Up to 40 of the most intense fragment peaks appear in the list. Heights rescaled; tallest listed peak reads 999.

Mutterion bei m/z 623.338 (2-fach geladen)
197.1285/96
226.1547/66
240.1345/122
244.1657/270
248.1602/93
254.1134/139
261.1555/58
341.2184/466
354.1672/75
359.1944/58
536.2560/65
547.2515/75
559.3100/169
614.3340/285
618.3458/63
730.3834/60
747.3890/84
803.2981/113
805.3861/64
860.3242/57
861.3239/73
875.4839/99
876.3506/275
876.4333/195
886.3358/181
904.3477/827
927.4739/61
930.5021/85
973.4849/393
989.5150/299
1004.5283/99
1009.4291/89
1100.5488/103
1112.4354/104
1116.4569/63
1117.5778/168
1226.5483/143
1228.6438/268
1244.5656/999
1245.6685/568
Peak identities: y_2 248.1602, y_5 618.3458, y_6 747.3890, y_7 876.4333, y_8 989.5150, y_9 1117.5778, y_3-NH3 359.1944, y_9-NH3 1100.5488, b_2-NH3 240.1345, precursor-H2O++ 614.3340, precursor 1245.6685
Ranking:
1. KQLEELEQTK (99%)
Elemental formula: C53H92N14O20
Calculated mass: 1244.6612 Da
Explained intensity: 27%
Bond coverage: 6 of 9
Species: Saccharomyces cerevisiae
Observed mass: 1244.661 Da

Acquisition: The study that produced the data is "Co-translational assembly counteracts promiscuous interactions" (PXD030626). The sample was sourced from Saccharomyces cerevisiae. The sample: material: affinity pull-down eluate. Proteolysis was carried out with trypsin. Acquired on Orbitrap Fusion Lumos. The peak lists were processed by MaxQuant, which moves fragments of known charge to their 1+ m/z.